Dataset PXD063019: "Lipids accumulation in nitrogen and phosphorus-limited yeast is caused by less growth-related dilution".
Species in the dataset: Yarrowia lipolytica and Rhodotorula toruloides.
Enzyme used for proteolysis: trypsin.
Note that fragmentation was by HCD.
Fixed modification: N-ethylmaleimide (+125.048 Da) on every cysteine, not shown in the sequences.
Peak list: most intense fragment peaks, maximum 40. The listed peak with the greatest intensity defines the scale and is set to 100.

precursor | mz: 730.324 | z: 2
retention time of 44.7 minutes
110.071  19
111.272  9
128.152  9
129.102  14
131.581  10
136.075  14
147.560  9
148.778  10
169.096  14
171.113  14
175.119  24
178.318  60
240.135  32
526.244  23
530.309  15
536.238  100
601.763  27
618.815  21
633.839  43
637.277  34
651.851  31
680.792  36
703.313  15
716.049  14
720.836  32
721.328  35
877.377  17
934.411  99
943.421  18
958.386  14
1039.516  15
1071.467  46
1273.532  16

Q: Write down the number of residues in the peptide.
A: Length: 13 residues.

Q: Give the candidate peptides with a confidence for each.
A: VSAMHGDMEQAQR [confident, 99%]

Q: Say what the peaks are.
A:
| m/z | ion |
|---|---|
| 536.238 | y9++ |
| 934.411 | y8 |
| 1071.467 | y9 |
| 680.792 | y12++ |
| 721.328 | precursor-H2O++ |
| 637.277 | y11++ |
| 240.135 | b3-H2O |
| 601.763 | y10++ |
| 175.119 | y1 |
| 526.244 | b5 |
| 110.071 | Imm-H |
| 877.377 | y7 |
| 1273.532 | y11 |
| 958.386 | b9 |
| 169.096 | b2-H2O |